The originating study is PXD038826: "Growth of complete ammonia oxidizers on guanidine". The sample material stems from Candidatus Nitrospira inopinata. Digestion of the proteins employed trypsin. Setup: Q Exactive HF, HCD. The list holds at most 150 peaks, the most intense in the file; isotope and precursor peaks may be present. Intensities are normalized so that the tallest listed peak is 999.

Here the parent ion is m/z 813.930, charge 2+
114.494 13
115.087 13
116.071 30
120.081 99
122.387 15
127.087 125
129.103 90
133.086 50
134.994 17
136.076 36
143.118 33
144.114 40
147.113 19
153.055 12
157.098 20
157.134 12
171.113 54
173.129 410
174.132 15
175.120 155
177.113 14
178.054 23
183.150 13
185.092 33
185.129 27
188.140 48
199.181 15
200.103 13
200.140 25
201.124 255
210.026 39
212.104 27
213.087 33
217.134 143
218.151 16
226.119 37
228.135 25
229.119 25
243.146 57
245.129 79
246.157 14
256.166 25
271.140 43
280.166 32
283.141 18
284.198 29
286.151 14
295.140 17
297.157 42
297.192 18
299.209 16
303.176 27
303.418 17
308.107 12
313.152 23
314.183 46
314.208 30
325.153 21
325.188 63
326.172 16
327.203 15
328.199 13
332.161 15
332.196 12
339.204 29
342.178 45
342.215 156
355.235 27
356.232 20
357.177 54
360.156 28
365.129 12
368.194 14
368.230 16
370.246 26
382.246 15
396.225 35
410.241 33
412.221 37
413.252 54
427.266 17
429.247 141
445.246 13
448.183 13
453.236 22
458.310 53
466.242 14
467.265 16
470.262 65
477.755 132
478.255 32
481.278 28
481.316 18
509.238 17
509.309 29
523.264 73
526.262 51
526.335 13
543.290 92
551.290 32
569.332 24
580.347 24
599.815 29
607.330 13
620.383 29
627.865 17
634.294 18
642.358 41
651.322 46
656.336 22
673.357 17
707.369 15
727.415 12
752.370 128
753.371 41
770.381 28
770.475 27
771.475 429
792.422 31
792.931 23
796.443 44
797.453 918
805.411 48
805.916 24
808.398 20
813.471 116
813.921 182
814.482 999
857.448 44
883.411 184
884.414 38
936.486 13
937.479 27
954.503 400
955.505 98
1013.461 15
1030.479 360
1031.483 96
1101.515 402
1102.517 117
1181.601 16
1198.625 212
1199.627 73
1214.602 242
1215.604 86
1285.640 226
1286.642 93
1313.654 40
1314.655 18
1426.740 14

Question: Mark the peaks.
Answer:
147.113: y1
218.151: y2
332.196: y3
429.247: y4
543.290: y5
642.358: y6
954.503: y9
477.755: y9++
551.290: y10++
599.815: y11++
1313.654: y12
1426.740: y13
201.124: b2
314.208: b3
673.357: b6
857.448: b8
129.103: y1-H2O
200.140: y2-H2O
314.183: y3-H2O
412.221: y4-NH3
526.262: y5-NH3
936.486: y9-H2O
937.479: y9-NH3
173.129: a2
805.411: precursor-NH3++
283.141: internal-PNA
295.140: internal-PSQ-H2O
313.152: internal-PSQ
326.172: internal-LDP
332.161: internal-FPS
342.178: internal-QVN
360.156: internal-DPF
120.081: F immonium
174.132: a2 isotope
478.255: y9++ isotope
805.916: precursor-NH3++ isotope
955.505: y9 isotope
1314.655: y12 isotope

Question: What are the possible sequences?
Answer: SILDPFPSQVNPNAK
Certainty: 99%